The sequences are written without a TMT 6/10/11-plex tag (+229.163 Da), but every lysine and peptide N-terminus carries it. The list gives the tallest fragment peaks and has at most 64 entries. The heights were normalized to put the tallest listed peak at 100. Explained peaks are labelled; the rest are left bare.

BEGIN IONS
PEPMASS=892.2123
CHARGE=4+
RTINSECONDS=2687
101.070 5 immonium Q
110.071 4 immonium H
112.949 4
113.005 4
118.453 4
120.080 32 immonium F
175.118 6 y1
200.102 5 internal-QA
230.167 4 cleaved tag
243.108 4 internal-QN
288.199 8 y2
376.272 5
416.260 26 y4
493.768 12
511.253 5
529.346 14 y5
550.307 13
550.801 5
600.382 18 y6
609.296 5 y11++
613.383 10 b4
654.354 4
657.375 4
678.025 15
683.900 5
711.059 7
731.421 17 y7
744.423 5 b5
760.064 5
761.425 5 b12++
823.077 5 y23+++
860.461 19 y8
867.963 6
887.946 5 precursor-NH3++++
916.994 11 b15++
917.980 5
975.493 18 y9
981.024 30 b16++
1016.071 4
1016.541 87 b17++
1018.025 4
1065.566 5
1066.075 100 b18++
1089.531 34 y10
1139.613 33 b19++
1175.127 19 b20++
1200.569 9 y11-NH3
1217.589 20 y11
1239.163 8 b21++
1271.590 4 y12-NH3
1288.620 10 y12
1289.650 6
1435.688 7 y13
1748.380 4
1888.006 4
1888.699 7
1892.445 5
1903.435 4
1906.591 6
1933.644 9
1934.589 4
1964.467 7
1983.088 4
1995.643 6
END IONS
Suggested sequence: GLNVMQNLLTAHPDVQAVFAQNDEMALGALR (prob. 90%)
Monoisotopic mass: 3564.8384 Da; Error: -5.1 ppm; Explained intensity: 76%; Bond coverage: 19 of 30; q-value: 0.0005; Stretches of unproven order: G1-V4, Q6-L8, L9-H12, P13-V15, G28-A29

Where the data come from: Proteolysis: trypsin. The technique used to fragment the peptides was HCD.